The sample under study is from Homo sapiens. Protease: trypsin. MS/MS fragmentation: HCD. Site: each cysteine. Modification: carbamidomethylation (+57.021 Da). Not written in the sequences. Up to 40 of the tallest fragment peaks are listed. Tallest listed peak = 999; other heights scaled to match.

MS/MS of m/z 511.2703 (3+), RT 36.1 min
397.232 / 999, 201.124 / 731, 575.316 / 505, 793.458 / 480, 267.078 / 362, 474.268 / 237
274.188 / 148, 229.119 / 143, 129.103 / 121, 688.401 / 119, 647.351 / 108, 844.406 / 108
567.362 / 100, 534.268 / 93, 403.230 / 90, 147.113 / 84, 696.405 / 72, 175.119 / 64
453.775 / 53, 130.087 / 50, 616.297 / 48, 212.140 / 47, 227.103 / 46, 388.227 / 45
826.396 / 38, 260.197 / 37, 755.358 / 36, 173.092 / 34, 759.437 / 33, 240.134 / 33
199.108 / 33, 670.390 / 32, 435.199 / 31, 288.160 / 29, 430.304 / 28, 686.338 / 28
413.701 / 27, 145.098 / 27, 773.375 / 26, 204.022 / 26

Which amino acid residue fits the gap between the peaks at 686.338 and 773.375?
It works out to 87.037, which fits serine (S) (residue mass 87.032).

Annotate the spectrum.
y1 175.119
y2 274.188
y3 403.230
y4 474.268
y5 575.316
y5 2+ 288.160
y6 688.401
y7 759.437
b2 229.119
b6 686.338
b7 773.375
b8 844.406
y6-H2O 670.390
b7-H2O 755.358
b8-H2O 826.396
b8-H2O 2+ 413.701
a2 201.124
internal TA-CO 145.098
internal TA 173.092

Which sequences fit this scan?
VEKEEASALTAEVR 0.99
Apparently also in the isolation window: DLPEHAVLK, 2+, precursor 511.29. Ions: y1 147.113, y2 260.197, y4 430.304, y5 567.362, y6 696.405, y7 793.458